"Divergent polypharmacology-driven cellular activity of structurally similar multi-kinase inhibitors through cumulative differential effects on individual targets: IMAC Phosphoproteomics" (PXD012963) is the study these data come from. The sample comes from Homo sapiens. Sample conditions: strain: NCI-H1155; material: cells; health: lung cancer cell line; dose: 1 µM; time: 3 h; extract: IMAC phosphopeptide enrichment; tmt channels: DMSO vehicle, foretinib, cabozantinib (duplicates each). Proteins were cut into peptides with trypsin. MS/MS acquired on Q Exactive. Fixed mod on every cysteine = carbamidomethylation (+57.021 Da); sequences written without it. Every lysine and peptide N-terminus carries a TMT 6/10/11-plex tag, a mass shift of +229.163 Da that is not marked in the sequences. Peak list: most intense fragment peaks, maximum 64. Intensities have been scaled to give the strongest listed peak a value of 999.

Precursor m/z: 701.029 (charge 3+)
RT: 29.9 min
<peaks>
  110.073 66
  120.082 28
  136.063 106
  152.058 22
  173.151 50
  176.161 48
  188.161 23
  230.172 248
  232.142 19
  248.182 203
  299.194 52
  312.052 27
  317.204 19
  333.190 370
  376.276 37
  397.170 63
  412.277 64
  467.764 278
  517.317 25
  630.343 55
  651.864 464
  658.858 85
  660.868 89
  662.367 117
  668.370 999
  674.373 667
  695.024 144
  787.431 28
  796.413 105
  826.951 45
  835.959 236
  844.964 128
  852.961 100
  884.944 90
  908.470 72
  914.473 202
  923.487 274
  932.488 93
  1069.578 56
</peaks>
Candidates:
  S(+79.97)ISTSGPLDKEDTGR [likely]
  SISTS(+79.97)GPLDKEDTGR [long shot]
  SIST(+79.97)SGPLDKEDTGR [long shot]
Protein match: C-myc promoter-binding protein (DENND4A, Q7Z401) | Residues: 1587-1601 | Species: Homo sapiens
Marked peaks (top candidate):
<peaks>
  110.073 66 = unknown
  120.082 28 = unknown
  136.063 106 = unknown
  152.058 22 = unknown
  173.151 50 = unknown
  176.161 48 = unknown
  188.161 23 = unknown
  230.172 248 = cleaved tag
  232.142 19 = y2
  248.182 203 = unknown
  299.194 52 = unknown
  312.052 27 = unknown
  317.204 19 = unknown
  333.190 370 = y3
  376.276 37 = unknown
  397.170 63 = b1
  412.277 64 = b2-H3PO4
  467.764 278 = y6 2+
  517.317 25 = unknown
  630.343 55 = y9 2+
  651.864 464 = unknown
  658.858 85 = y10 2+
  660.868 89 = unknown
  662.367 117 = unknown
  668.370 999 = precursor-H3PO4 3+
  674.373 667 = unknown
  695.024 144 = precursor-H2O 3+
  787.431 28 = unknown
  796.413 105 = y13 2+
  826.951 45 = unknown
  835.959 236 = b12-H3PO4 2+
  844.964 128 = unknown
  852.961 100 = y14 2+
  884.944 90 = b12 2+
  908.470 72 = unknown
  914.473 202 = unknown
  923.487 274 = unknown
  932.488 93 = unknown
  1069.578 56 = b9-H3PO4
</peaks>